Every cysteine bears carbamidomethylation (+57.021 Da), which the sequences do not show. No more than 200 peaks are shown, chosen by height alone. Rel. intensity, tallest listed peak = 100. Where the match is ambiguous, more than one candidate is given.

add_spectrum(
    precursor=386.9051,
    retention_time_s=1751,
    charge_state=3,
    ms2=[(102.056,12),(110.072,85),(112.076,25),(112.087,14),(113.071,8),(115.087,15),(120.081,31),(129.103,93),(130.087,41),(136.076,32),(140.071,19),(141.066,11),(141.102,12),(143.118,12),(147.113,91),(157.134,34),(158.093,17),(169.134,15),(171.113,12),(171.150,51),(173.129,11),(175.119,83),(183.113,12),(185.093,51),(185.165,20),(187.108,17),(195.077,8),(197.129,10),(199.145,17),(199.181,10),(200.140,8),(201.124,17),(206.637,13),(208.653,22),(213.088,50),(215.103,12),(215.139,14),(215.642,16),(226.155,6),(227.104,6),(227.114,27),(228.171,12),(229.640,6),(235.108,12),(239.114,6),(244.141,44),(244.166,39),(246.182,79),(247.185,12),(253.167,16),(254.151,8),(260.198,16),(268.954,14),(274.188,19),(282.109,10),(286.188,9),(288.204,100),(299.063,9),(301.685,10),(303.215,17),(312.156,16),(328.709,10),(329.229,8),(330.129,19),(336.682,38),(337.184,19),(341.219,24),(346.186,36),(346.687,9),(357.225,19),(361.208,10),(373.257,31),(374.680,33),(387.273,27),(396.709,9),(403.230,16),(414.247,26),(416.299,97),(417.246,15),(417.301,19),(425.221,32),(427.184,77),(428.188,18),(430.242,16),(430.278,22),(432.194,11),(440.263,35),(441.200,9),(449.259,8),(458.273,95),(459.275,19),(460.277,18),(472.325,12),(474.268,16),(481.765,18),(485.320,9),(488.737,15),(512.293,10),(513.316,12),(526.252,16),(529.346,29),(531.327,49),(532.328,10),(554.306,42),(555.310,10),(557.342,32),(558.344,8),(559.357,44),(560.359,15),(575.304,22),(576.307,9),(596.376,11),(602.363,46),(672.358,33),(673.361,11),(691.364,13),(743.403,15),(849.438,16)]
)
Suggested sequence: SRLTVADIRK
Conf.: 99%
Lower-ranked matches: n/a
Modified residues: none; Elemental formula: C49H91N17O15; Matched intensity: 31%; Bond coverage: 8 of 9; Observed mass: 1157.693 Da; Residues whose order the peaks leave open: S1-R2
Fragment matches:
- 112.09: R-NH3 immonium
- 129.10: y1-H2O
- 130.09: y1-NH3
- 147.11: y1
- 200.14: y3-NH3 2+
- 208.65: y3 2+
- 227.11: b2-NH3
- 229.64: b4 2+
- 244.14: b2
- 286.19: y2-NH3
- 301.69: y5 2+
- 303.22: y2
- 329.23: a3
- 357.23: b3
- 416.30: y3
- 417.30: y3 isotope
- 430.28: a4
- 440.26: b4-H2O
- 458.27: b4
- 459.28: b4 isotope
- 513.32: y4-H2O
- 529.35: a5
- 531.33: y4
- 532.33: y4 isotope
- 557.34: b5
- 558.34: b5 isotope
- 602.36: y5
- 743.40: b7
Further peaks fit a co-eluting peptide: VPDVDVK, charge 2, m/z 386.22; its peaks: b2 197.13, y2 246.18, b3 312.16, y3 361.21, y4 460.28, b5 526.25, y5 575.30, y6 672.36

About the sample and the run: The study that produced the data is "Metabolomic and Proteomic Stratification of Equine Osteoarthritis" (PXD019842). The specimen is from Equus caballus. The sample: material: synovial fluid; extract: ProteoMiner depleted. The protein sample was treated with trypsin for digestion. The experiment used Q Exactive as its mass spectrometer.